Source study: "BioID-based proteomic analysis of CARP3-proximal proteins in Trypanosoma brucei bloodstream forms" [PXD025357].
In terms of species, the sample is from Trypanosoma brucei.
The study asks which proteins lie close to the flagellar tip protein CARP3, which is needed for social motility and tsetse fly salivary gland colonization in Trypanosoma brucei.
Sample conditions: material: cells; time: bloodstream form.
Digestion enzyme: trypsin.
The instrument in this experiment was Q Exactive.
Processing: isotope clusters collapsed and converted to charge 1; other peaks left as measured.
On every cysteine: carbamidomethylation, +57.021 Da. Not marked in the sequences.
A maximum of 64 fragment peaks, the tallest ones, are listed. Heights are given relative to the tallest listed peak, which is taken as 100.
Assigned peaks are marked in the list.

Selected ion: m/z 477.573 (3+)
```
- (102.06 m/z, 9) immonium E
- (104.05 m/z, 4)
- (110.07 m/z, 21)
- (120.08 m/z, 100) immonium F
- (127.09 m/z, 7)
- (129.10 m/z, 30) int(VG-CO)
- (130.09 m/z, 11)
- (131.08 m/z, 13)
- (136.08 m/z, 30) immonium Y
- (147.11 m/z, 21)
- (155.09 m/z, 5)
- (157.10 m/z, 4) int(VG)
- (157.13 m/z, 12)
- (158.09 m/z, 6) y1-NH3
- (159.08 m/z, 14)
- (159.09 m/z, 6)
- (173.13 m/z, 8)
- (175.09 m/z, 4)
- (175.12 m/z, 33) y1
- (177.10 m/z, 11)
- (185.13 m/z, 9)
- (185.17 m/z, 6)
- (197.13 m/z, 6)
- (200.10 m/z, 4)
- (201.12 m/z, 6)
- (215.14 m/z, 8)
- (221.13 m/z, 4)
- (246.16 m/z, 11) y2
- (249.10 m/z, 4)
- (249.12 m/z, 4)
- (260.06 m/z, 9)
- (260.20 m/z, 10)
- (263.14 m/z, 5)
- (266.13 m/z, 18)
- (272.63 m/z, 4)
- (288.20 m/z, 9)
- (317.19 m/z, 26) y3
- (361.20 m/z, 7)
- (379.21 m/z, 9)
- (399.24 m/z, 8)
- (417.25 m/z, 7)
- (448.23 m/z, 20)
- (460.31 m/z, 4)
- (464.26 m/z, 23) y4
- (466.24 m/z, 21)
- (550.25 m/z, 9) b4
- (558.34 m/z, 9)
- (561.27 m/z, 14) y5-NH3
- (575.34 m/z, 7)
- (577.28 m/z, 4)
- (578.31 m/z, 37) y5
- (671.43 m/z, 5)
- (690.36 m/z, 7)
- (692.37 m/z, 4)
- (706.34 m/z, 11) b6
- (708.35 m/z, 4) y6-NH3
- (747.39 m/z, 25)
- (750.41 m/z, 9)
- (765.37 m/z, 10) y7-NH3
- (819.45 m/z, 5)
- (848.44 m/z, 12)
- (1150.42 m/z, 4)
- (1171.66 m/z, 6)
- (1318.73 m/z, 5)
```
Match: KYEEVGFNFAAR (prob. 0.99)
PTMs: none
Intensity explained: 46%
Bond coverage: 7 of 11
Protein match: Dolichol-phosphate mannosyltransferase subunit 1 (Tb10.70.2610, Q38BE0)
Location: 199-210
Order taken from the database: K1-E4, V5-G6